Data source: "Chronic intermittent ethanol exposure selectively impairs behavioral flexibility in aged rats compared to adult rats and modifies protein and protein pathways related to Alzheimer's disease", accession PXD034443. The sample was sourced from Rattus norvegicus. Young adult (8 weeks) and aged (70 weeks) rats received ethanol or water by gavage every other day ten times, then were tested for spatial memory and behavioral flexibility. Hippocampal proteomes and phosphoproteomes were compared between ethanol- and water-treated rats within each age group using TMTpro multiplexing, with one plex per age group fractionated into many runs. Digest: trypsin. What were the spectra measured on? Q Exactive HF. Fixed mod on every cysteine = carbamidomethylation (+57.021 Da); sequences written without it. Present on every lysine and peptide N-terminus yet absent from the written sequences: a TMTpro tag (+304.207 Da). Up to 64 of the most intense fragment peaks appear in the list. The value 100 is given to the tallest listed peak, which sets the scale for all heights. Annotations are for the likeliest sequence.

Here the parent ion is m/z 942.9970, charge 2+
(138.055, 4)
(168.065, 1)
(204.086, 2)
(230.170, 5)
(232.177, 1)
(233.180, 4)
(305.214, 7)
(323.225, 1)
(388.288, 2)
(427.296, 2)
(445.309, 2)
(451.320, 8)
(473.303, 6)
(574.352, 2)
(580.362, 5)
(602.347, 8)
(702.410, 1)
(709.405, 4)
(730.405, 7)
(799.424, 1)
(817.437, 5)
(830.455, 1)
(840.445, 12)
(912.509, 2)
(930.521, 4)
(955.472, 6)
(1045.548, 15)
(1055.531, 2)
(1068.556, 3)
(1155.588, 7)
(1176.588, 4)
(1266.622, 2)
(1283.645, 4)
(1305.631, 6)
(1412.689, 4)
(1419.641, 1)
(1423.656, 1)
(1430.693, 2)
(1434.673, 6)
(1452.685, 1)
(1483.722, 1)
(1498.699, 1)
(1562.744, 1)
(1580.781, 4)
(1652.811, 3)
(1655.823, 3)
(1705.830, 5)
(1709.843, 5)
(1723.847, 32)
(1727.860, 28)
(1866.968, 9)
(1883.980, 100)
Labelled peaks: 451.320 [y1 +K], 580.362 [y2 +E], 709.405 [y3 +E], 840.445 [y4 +M], 955.472 [y5 +D], 1068.556 [y6 +L], 1155.588 [y7 +S], 1283.645 [y8 +Q], 1412.689 [y9 +E], 1483.722 [y10 +A], 473.303 [b2 +PA], 602.347 [b3 +E], 730.405 [b4 +Q], 817.437 [b5 +S], 930.521 [b6 +L], 1045.548 [b7 +D], 1176.588 [b8 +M], 1305.631 [b9 +E], 1434.673 [b10 +E], 1266.622 [y8-NH3], 799.424 [b5-H2O], 912.509 [b6-H2O], 445.309 [a2], 574.352 [a3], 702.410 [a4], 305.214 [cleaved tag]
What it could be:
- PAEQSLDMEEK (confidence 99%)
Modified residues: only the fixed ones | Calculated monoisotopic mass: 1883.9796 Da | Matched intensity: 37% | Bonds covered: 10 of 10 | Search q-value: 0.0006 | Source protein: Band 4.1-like protein 1 (Epb41l1, Q9WTP0) | Protein positions: 56-66 | Organism: Rattus norvegicus